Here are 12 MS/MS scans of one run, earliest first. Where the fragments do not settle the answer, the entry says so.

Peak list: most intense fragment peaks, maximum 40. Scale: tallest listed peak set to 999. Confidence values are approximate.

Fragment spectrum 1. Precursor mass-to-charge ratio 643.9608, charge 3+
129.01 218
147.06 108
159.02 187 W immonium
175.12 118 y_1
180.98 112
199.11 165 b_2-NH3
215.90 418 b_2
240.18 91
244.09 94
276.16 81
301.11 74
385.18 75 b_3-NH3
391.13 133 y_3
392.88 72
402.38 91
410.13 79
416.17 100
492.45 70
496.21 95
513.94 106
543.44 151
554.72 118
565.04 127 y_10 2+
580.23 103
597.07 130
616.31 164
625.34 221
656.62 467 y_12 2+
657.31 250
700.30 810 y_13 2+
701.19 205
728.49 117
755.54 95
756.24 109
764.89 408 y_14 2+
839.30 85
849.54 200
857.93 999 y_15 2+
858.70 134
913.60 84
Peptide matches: {"SQWESPSPAPSNRDSER": "90%"}
Chemical formula: C79H120N26O31
Precursor mass error: -0.4 ppm
Backbone bonds with an ion: 7 of 16
Residues whose order the peaks leave open: S1-Q2, P6-S7, P8-D14, S15-E16

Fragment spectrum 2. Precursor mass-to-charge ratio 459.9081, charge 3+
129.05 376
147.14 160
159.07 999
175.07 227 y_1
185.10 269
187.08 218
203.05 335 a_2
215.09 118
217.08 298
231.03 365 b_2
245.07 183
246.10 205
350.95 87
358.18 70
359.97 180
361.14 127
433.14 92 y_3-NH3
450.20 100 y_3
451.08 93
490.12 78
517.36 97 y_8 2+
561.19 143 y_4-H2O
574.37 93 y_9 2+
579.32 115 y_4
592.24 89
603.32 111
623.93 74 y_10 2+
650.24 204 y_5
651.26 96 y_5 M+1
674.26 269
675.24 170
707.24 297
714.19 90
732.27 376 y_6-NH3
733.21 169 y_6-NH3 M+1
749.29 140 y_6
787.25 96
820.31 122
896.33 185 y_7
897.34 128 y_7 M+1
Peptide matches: {"MVNHFVAEFKR": "99%"}
Chemical formula: C63H96N18O15S
Precursor mass error: +0.1 ppm
Backbone bonds with an ion: 9 of 10
Residues whose order the peaks leave open: F9-K10

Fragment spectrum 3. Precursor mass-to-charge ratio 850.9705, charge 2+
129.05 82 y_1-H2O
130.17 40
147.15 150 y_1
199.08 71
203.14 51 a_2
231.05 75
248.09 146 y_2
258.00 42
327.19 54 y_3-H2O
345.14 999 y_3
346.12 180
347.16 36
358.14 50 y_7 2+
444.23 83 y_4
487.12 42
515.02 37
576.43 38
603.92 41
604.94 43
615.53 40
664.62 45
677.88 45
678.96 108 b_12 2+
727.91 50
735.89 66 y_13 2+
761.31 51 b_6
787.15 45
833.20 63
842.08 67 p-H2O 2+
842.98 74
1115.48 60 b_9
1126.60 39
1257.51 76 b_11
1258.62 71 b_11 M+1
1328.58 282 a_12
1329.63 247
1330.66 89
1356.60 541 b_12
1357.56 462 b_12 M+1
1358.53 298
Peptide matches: {"TEFNLRKPEAAVPTK": "99%"}
Chemical formula: C76H125N21O23
Precursor mass error: +0.4 ppm
Backbone bonds with an ion: 8 of 14
Residues whose order the peaks leave open: T1-E2, F3-R6, K7-P8

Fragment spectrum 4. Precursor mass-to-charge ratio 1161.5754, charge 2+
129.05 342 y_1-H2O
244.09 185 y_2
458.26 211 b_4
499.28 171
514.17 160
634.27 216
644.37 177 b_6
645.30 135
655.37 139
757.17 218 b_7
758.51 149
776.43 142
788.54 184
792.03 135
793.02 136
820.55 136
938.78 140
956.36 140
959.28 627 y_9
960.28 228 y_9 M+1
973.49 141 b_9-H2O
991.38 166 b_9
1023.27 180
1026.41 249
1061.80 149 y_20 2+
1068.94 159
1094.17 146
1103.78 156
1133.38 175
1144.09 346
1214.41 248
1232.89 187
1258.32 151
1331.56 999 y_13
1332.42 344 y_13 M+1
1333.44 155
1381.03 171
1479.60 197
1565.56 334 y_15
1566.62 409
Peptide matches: {"SLKEEGISFPSSTPQSTSNTPK": "90%"}
Chemical formula: C99H160N26O38
Precursor mass error: -1.0 ppm
Backbone bonds with an ion: 7 of 21
Residues whose order the peaks leave open: S1-L2, K3-E4, E5-G6, S8-F9, P10-T13, P14-T20, P21-K22

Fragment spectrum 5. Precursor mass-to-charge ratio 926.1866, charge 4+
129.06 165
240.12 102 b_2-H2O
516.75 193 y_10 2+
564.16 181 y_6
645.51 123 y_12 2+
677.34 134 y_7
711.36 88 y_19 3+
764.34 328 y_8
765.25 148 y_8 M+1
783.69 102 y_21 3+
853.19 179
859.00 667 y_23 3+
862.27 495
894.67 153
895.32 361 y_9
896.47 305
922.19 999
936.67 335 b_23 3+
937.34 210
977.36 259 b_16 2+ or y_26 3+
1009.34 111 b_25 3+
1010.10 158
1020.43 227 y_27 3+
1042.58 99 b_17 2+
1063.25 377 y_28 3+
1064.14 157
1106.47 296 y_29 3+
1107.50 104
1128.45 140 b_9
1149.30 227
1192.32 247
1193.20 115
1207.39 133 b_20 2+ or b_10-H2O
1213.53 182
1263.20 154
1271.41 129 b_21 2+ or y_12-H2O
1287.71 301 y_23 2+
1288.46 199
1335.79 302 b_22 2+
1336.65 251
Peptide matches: {"KEKEEEELLPESERPEMLSEQEHMSISGSSAR": "99%"}
Chemical formula: C152H249N43O60S2
Precursor mass error: -0.6 ppm
Backbone bonds with an ion: 13 of 31
Residues whose order the peaks leave open: K1-K3, E6-L9, P10-E11, S12-E13, R14-M17, L18-E20, Q21-E22, S27-R32

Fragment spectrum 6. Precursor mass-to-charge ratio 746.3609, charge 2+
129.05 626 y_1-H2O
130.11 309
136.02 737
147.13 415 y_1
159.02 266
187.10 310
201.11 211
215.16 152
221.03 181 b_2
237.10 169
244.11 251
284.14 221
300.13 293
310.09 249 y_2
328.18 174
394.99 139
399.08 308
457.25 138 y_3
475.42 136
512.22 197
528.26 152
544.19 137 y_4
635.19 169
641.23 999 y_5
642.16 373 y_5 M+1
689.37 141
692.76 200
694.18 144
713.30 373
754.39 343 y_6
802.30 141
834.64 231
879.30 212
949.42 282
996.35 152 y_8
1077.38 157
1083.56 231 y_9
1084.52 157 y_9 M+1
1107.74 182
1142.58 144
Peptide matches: {"YGSTSNQLPSFYK": "99%"}
Chemical formula: C68H98N16O22
Precursor mass error: +2.1 ppm
Backbone bonds with an ion: 9 of 12
Residues whose order the peaks leave open: Y1-G2, S3-T4, N6-Q7

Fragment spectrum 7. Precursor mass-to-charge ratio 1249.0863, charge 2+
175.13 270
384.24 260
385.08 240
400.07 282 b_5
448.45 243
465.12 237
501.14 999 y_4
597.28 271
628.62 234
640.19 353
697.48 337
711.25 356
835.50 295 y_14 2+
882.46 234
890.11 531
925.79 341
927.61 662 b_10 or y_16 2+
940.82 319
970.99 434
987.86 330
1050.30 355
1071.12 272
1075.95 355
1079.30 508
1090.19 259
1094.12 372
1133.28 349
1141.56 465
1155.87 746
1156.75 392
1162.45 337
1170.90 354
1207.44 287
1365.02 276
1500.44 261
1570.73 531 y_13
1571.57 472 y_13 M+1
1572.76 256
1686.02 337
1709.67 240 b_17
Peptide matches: {"MGPGGDEALVGEEVPRDWTPQEK": "90%"}
Chemical formula: C107H165N29O38S
Precursor mass error: -0.4 ppm
Backbone bonds with an ion: 5 of 22
Residues whose order the peaks leave open: M1-G5, D6-L9, G11-D17, W18-T19, P20-K23

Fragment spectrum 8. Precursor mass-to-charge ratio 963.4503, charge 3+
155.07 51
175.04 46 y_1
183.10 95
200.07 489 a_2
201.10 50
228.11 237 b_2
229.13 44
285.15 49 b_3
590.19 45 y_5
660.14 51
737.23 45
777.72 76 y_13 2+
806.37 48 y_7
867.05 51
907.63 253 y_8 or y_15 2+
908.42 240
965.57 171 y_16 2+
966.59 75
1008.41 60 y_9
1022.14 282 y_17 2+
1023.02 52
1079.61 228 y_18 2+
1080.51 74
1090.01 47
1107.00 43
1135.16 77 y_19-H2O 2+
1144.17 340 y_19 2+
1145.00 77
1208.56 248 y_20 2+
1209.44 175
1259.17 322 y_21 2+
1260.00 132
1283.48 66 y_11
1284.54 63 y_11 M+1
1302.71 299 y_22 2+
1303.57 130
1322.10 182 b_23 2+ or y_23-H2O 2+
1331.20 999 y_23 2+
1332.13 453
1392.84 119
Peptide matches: {"NLGSTEEDLDFLRDQFTTSEVNMAR": "99%"}
Chemical formula: C121H190N34O46S
Precursor mass error: -0.1 ppm
Backbone bonds with an ion: 14 of 24
Residues whose order the peaks leave open: N1-L2, D10-L12, R13-D14, Q15-F16, S19-E20, V21-A24

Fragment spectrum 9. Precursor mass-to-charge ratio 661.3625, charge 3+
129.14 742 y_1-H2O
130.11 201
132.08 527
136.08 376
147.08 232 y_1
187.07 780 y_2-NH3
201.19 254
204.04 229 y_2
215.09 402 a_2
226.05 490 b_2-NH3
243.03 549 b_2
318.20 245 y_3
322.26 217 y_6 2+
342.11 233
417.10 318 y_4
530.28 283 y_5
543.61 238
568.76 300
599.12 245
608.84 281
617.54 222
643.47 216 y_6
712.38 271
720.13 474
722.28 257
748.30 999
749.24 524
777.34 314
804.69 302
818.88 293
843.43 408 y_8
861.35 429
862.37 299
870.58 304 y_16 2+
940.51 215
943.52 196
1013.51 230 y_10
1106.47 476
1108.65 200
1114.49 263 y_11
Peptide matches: {"NQLFDIHTGIAELLVNGK": "99%"}
Chemical formula: C89H144N24O27
Precursor mass error: +1.2 ppm
Backbone bonds with an ion: 10 of 17
Residues whose order the peaks leave open: N1-Q2, L3-H7, G9-I10, A11-E12

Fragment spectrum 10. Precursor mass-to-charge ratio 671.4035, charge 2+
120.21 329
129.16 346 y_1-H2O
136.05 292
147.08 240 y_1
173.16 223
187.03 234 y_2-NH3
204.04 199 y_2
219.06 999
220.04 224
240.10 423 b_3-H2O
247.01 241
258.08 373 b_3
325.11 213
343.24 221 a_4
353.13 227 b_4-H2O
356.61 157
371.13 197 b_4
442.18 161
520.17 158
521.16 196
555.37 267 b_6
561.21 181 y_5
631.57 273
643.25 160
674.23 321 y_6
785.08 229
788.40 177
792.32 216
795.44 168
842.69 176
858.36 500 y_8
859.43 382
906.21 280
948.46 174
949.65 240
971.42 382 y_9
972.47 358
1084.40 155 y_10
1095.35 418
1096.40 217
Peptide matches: {"LGSLIALLVEEGK": "99%"}
Chemical formula: C61H108N14O19
Precursor mass error: +0.7 ppm
Backbone bonds with an ion: 8 of 12
Residues whose order the peaks leave open: L1-S3, V9-E11

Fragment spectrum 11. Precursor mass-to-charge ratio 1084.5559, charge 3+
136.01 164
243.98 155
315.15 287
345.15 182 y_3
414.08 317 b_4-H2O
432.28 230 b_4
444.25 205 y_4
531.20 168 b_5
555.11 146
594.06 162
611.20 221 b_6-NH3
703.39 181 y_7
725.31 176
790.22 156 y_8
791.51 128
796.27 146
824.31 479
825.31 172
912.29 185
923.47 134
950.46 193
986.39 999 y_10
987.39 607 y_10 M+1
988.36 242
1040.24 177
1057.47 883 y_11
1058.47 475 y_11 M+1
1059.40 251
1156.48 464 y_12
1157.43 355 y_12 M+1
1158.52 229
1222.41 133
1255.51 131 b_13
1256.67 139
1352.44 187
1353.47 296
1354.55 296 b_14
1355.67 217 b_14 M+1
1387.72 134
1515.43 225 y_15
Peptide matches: {"NMSVVPSAGNQVAVPTALNNMVAPVSGSDVGIR": "90%"}
Chemical formula: C137H231N41O46S2
Precursor mass error: +0.6 ppm
Backbone bonds with an ion: 12 of 32
Residues whose order the peaks leave open: N1-V4, P6-A13, P15-L18, N19-M21, P24-V25, G27-D29, G31-R33

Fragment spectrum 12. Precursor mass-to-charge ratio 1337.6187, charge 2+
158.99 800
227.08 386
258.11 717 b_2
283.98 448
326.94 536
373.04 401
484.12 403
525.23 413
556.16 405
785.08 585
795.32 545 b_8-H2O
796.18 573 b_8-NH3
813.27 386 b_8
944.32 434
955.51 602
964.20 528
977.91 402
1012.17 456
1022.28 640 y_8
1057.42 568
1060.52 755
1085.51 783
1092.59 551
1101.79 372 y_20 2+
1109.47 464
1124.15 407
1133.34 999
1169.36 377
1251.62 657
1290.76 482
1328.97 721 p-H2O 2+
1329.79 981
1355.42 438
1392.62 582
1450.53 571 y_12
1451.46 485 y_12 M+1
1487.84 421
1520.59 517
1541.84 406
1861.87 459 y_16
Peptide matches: {"WANTGGPEPSNLLAEDRDEDLLFD": "60%"}

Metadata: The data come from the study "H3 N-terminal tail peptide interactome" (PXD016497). In terms of species, the sample is from Xenopus laevis. The sample: material: egg extract; extract: biotinylated H3.3 N-terminal tail peptide pull-down, streptavidin beads. Protein cleavage by trypsin. The measurements used Orbitrap Fusion as the mass spectrometer and HCD for fragmentation. Fragment tolerance: 0.5 m/z.